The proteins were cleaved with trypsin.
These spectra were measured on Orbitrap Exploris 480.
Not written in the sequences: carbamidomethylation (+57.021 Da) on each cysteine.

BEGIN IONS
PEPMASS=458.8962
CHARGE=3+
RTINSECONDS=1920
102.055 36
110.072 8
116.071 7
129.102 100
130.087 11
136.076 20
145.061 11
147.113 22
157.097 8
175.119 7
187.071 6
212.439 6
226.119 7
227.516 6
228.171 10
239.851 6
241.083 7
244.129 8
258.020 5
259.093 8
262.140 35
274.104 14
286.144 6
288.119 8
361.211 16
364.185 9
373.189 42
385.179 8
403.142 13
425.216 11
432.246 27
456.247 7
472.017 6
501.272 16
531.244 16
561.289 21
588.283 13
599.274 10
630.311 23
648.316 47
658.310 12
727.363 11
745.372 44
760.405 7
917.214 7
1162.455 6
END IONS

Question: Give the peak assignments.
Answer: 147.113 y1, 262.140 y2, 361.211 y3, 432.246 y4, 561.289 y5, 648.316 y6, 745.372 y7, 373.189 y7 2+, 228.171 b2, 501.272 b5, 630.311 b6, 727.363 b7, 364.185 b7 2+, 129.102 y1-H2O, 130.087 y1-NH3, 244.129 y2-H2O, 145.061 SG internal, 187.071 GE internal, 241.083 EE-H2O internal, 259.093 EE internal, 274.104 SGE internal, 288.119 SEA internal, 102.055 immonium E

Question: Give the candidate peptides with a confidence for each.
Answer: VKSGEEPSEAVDK, very strong, 99%

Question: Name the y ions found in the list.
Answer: y1, y2, y3, y4, y5, y6 and y7.

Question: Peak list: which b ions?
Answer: b2, b5, b6 and b7.

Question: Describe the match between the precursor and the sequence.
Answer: Calc. m/z 458.8964, error -0.5 ppm.